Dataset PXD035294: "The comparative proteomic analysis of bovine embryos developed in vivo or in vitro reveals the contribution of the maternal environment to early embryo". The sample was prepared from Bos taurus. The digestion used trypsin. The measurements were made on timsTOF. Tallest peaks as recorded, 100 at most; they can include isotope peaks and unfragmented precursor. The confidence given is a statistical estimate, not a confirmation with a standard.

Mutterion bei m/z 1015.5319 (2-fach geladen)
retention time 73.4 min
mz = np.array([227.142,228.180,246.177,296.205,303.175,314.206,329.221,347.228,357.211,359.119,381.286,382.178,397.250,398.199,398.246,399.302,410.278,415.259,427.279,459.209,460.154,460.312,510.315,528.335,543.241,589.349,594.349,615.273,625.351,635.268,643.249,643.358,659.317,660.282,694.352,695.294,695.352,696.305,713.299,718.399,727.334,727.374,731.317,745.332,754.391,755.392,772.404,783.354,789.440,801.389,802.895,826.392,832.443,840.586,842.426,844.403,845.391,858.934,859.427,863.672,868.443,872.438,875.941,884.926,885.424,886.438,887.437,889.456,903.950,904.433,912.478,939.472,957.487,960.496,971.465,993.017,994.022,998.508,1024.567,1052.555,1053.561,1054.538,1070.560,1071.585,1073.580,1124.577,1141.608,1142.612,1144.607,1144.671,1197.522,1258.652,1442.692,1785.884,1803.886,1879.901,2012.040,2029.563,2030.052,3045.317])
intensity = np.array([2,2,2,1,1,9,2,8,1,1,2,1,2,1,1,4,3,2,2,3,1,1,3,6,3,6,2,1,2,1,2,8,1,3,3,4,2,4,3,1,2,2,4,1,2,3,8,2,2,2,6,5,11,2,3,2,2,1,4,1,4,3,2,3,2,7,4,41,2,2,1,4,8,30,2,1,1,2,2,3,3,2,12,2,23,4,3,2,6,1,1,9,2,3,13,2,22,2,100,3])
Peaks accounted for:
246.177: y(2) +VK
347.228: y(3) +T
460.312: y(4) +L
589.349: y(5) +E
718.399: y(6) +E
832.443: y(7) +N
889.456: y(8) +G
960.496: y(9) +A
1073.580: y(10) +L
1144.607: y(11) +A
1258.652: y(12) +N
694.352: y(13)++ +E
858.934: y(16)++ +LTD
1803.886: y(17) +S
314.206: b(3) +LIS
528.335: b(5) +LT
643.358: b(6) +D
772.404: b(7) +E
886.438: b(8) +N
957.487: b(9) +A
1070.560: b(10) +L
1141.608: b(11) +A
329.221: y(3)-H2O
872.438: y(8)-NH3
1785.884: y(17)-H2O
625.351: b(6)-H2O
754.391: b(7)-H2O
868.443: b(8)-H2O
939.472: b(9)-H2O
1052.555: b(10)-H2O
1053.561: b(10)-NH3
1124.577: b(11)-NH3
2030.052: parent
359.119: int(DEN)
459.209: int(LTDE)
887.437: b(8) 13C
1142.612: b(11) 13C
Potential peptides:
1. LISLTDENALAGNEELTVK - 98%
Modifications: none
Theoretical neutral mass: 2029.0579 Da
Error: -4.3 ppm
Bonds covered: 15 of 18
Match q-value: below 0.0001
Observed mass: 2029.049 Da
Order taken from the database: L4-T5, V18-K19